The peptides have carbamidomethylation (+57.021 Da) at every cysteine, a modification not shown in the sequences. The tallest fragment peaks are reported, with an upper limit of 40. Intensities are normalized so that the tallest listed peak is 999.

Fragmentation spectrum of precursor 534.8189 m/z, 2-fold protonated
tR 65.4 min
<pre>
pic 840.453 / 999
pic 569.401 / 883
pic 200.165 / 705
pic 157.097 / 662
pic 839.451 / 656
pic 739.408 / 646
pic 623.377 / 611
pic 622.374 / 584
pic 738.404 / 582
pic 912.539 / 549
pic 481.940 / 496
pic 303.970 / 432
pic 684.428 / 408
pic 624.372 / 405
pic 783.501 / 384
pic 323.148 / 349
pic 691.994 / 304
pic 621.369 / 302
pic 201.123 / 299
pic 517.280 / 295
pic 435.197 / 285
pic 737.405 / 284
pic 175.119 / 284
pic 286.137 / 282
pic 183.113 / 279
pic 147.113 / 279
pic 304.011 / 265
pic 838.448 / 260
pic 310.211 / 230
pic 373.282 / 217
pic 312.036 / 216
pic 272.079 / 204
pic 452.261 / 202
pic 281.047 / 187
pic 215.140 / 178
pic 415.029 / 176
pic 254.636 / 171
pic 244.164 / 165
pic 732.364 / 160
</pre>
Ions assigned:
147.113 y1 +K
373.282 y3 +LI
569.401 y5 +PV
684.428 y6 +D
783.501 y7 +V
912.539 y8 +E
157.097 b2 +GV
286.137 b3 +E
310.211 int PVL
Candidate sequences: {"GVEVDPVLIK": "high, 99%"}
PTMs: none
Elemental formula: C49H85N11O15
Theoretical neutral mass: 1067.6227 Da
Precursor error: +0.5 ppm
Matched intensity: 26%
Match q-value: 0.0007
From protein: Dynamin-like GTPase OPA1, mitochondrial (opa1, Q5U3A7)
Location: 831-840
Measured neutral mass: 1067.623 Da

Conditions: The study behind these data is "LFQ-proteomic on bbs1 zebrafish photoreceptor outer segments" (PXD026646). The sample analysed here came from Danio rerio. Conditions of this sample: material: photoreceptor outer segments (retina); genotype: wild type sibling; time: adult, 5 months; extract: sucrose gradient enriched outer segments. Proteolysis: trypsin. Recorded with HCD fragmentation (instrument: Q Exactive HF).